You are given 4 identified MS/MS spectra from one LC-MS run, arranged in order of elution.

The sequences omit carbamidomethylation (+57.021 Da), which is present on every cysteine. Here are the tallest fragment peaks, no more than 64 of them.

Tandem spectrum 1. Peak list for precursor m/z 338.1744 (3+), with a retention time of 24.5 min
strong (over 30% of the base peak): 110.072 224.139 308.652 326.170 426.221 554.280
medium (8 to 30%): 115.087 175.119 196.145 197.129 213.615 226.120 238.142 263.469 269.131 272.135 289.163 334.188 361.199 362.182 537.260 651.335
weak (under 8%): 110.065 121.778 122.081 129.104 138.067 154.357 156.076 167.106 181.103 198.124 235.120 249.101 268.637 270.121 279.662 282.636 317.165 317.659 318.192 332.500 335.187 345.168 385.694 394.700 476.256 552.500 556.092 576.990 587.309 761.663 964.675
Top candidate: (-17.03)-QLHPQHNR
Probability: 99%
Ion assignments: 175.12 -> y(1) | 289.16 -> y(2) | 426.22 -> y(3) | 213.62 -> y(3)^2 | 554.28 -> y(4) | 651.34 -> y(5) | 326.17 -> y(5)^2 | 394.70 -> y(6)^2 | 263.47 -> y(6)^3 | 362.18 -> b(3) | 272.14 -> y(2)-17 | 269.13 -> y(4)-17^2 | 317.66 -> y(5)-17^2 | 197.13 -> a(2) | 334.19 -> a(3) | 332.50 -> parent-17^3 | 198.12 -> internal-PQ-28 | 226.12 -> internal-PQ | 235.12 -> internal-HP | 110.07 -> H immonium

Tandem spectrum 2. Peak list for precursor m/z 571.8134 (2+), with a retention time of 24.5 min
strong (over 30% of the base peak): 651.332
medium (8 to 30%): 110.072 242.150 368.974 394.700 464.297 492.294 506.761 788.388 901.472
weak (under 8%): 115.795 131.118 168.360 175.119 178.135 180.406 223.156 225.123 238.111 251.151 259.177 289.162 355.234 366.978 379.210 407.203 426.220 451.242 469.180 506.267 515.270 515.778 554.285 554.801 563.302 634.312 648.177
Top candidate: LQLHPQHNR
Probability: 99%
Ion assignments: 175.12 -> y(1) | 289.16 -> y(2) | 426.22 -> y(3) | 554.29 -> y(4) | 651.33 -> y(5) | 788.39 -> y(6) | 394.70 -> y(6)^2 | 901.47 -> y(7) | 451.24 -> y(7)^2 | 515.27 -> y(8)^2 | 242.15 -> b(2) | 355.23 -> b(3) | 492.29 -> b(4) | 634.31 -> y(5)-17 | 506.76 -> y(8)-17^2 | 225.12 -> b(2)-17 | 464.30 -> a(4) | 563.30 -> parent-17^2 | 223.16 -> internal-LH-28 | 251.15 -> internal-LH | 379.21 -> internal-QLH | 110.07 -> H immonium

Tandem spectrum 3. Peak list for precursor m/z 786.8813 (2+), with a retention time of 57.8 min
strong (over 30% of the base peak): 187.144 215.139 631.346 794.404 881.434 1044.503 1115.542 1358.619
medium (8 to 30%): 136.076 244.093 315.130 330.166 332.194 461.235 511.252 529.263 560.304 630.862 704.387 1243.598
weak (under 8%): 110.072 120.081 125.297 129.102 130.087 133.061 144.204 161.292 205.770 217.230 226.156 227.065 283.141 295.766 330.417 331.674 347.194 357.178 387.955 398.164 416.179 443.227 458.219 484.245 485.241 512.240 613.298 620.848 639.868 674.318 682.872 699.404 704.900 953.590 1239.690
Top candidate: TLDQAYSYAVENAK
Probability: 99%
Ion assignments: 332.19 -> y(3) | 461.24 -> y(4) | 560.30 -> y(5) | 631.35 -> y(6) | 794.40 -> y(7) | 881.43 -> y(8) | 1044.50 -> y(9) | 1115.54 -> y(10) | 1243.60 -> y(11) | 1358.62 -> y(12) | 215.14 -> b(2) | 330.17 -> b(3) | 458.22 -> b(4) | 529.26 -> b(5) | 129.10 -> y(1)-18 | 130.09 -> y(1)-17 | 443.23 -> y(4)-18 | 613.30 -> y(11)-18^2 | 511.25 -> b(5)-18 | 512.24 -> b(5)-17 | 674.32 -> b(6)-18 | 187.14 -> a(2) | 244.09 -> internal-DQ | 315.13 -> internal-DQA | 357.18 -> internal-LDQ | 136.08 -> Y immonium

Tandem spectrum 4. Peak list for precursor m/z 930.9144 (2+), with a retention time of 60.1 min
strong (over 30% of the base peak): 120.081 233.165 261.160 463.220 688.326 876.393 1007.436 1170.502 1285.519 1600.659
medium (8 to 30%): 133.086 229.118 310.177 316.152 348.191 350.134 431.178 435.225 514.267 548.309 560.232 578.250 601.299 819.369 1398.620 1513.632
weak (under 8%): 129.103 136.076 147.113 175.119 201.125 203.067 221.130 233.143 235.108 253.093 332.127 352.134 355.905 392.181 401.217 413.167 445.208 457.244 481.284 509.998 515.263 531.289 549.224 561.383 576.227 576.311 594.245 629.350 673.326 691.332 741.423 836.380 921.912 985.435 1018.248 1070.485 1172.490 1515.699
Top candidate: IFSDLDYMGMSSGFYK
Probability: 99%
Ion assignments: 147.11 -> y(1) | 310.18 -> y(2) | 457.24 -> y(3) | 514.27 -> y(4) | 601.30 -> y(5) | 688.33 -> y(6) | 819.37 -> y(7) | 876.39 -> y(8) | 1007.44 -> y(9) | 1170.50 -> y(10) | 1285.52 -> y(11) | 1398.62 -> y(12) | 1513.63 -> y(13) | 1600.66 -> y(14) | 261.16 -> b(2) | 348.19 -> b(3) | 463.22 -> b(4) | 576.31 -> b(5) | 691.33 -> b(6) | 985.44 -> b(8) | 129.10 -> y(1)-18 | 445.21 -> b(4)-18 | 673.33 -> b(6)-18 | 836.38 -> b(7)-18 | 233.17 -> a(2) | 435.23 -> a(4) | 548.31 -> a(5) | 921.91 -> parent-18^2 | 201.13 -> internal-DL-28 | 203.07 -> internal-SD | 229.12 -> internal-DL | 235.11 -> internal-FS | 316.15 -> internal-SDL | 332.13 -> internal-FSD-18 | 350.13 -> internal-FSD | 352.13 -> internal-YMG | 392.18 -> internal-LDY | 431.18 -> internal-SDLD | 120.08 -> F immonium | 136.08 -> Y immonium

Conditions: Sample from Homo sapiens. How were the ions fragmented? By HCD.